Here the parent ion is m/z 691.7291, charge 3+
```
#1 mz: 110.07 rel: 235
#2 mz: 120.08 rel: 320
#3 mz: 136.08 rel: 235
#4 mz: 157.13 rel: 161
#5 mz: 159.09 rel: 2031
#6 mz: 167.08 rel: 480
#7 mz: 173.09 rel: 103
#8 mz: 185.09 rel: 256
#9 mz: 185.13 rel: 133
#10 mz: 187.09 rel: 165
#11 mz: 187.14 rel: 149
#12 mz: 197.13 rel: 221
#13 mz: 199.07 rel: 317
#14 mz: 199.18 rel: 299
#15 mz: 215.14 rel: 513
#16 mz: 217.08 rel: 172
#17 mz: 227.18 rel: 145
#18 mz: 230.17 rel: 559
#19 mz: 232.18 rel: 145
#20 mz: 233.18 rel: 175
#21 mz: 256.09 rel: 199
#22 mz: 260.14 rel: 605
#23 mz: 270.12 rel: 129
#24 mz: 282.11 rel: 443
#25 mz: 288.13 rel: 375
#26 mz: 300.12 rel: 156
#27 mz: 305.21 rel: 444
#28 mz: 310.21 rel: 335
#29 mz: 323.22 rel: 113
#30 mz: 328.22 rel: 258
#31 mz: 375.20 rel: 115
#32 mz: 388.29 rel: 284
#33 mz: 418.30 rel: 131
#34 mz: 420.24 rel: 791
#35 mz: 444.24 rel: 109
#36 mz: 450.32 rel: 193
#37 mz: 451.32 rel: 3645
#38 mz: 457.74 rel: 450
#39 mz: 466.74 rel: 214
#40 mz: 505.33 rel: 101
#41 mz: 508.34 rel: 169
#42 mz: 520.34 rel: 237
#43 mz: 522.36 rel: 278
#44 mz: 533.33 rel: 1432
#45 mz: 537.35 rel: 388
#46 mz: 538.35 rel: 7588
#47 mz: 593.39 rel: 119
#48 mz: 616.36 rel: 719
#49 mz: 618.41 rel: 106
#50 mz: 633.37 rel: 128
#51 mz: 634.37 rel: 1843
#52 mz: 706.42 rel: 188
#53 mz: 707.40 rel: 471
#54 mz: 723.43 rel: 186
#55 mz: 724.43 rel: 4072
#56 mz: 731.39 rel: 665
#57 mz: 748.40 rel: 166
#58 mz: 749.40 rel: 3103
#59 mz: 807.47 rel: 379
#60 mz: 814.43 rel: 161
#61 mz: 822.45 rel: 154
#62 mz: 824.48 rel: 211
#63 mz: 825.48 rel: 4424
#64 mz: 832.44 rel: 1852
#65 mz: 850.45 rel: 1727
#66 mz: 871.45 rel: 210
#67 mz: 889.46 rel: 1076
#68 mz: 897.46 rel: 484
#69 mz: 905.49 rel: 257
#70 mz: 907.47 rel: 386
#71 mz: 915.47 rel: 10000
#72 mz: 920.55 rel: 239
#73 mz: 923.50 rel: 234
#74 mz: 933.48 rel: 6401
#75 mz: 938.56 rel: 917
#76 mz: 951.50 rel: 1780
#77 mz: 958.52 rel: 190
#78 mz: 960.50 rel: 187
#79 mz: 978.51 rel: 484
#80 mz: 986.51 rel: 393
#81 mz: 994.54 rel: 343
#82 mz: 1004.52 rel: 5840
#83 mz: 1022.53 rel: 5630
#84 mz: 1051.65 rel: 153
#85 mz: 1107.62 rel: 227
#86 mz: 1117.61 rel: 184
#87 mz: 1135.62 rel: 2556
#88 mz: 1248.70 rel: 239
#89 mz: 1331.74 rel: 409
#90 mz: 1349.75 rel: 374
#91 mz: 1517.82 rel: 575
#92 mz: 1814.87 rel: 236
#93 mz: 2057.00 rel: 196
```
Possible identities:
  (tmtpro)-DITDTTALITWSK(tmtpro) (almost certain, 99%)
Modified residues: a TMTpro tag on the N-terminus and a TMTpro tag on K13
Formula: C81[13C]14H155N17[15N]4O29
Monoisotopic mass: 2072.1651 Da
Error: +0.2 ppm
Share of listed intensity explained: 76%
Bonds covered: 12 of 12
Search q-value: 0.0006
Neutral mass: 2072.165 Da
Fragment ions:
y1	451.32
y2	538.35
y3	724.43
y4	825.48
y5	938.56
y6	1051.65
b1	420.24
b2	533.33
b3	634.37
b4	749.40
b5	850.45
b6	951.50
b7	1022.53
b8	1135.62
b9	1248.70
b10	1349.75
y2-H2O	520.34
y3-H2O	706.42
y3-NH3	707.40
y4-H2O	807.47
y5-H2O	920.55
b3-H2O	616.36
b4-H2O	731.39
b5-H2O	832.44
b6-H2O	933.48
b7-H2O	1004.52
b8-H2O	1117.61
b10-H2O	1331.74
b11-H2O	1517.82
a2	505.33
a5	822.45
a6	923.50
a7	994.54
a8	1107.62
internal AL-CO	157.13
internal TA	173.09
internal AL	185.13
internal IT-CO	187.14
internal IT-H2O	197.13
internal TD-H2O	199.07
internal LI-CO	199.18
internal IT	215.14
internal TD	217.08
internal LI	227.18
internal TW-CO	260.14
internal TW-H2O	270.12
internal TW	288.13
internal LIT-H2O	310.21
internal LIT	328.22
W immonium	159.09
cleaved tag	305.21

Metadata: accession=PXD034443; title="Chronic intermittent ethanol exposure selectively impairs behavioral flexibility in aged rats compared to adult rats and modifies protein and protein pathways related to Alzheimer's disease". The analysed material came from Rattus norvegicus. Sample conditions: material: hippocampus; time: young adult (8 weeks old at start); tmt mix: ethanol gavage and water gavage rats; fraction: 8. Protease: trypsin. Acquisition was done on Q Exactive HF.